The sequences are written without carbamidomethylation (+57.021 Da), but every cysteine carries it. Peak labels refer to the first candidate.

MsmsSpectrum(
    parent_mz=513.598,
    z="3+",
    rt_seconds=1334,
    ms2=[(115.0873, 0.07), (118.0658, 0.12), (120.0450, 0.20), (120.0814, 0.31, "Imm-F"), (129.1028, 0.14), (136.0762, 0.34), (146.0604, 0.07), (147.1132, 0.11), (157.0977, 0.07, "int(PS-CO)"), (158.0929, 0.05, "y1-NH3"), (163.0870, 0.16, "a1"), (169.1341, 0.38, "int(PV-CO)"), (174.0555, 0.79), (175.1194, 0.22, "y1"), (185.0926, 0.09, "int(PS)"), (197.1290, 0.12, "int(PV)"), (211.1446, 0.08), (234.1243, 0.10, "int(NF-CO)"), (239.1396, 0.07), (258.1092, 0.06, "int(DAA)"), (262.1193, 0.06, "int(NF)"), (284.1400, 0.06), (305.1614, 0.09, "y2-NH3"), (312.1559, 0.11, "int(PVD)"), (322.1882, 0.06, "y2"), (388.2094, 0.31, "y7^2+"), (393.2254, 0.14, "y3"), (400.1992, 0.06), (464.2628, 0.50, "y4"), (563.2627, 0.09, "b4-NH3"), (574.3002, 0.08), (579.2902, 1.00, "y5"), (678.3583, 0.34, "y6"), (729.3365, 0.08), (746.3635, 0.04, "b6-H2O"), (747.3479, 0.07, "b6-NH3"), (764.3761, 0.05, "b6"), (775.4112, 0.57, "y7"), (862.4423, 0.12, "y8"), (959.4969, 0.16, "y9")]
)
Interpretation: W[Trp->Kynurenin]KNFPSPVDAAFR
Confidence: highly likely, 90%
Runners-up: nothing close
Modified residues: oxidation to kynurenine on W1
Molecular formula: C72H103N19O19
Calculated monoisotopic mass: 1537.7678 Da
Intensity explained: 70%
Cleavages seen: 9 of 12
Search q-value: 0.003
Protein match: Hemopexin (HPX, P02790)
Residues: 90-102
Order not fixed by the main ion series: W1-F4

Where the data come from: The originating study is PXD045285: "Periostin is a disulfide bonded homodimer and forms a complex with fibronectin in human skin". Sampled organism(s): Homo sapiens. Experimental condition: material: pulmonary fibroblasts; fraction: gel band 7; extract: silver-stained gel band, in-gel tryptic digest. The protease here was trypsin. Acquisition: HCD on Orbitrap Eclipse.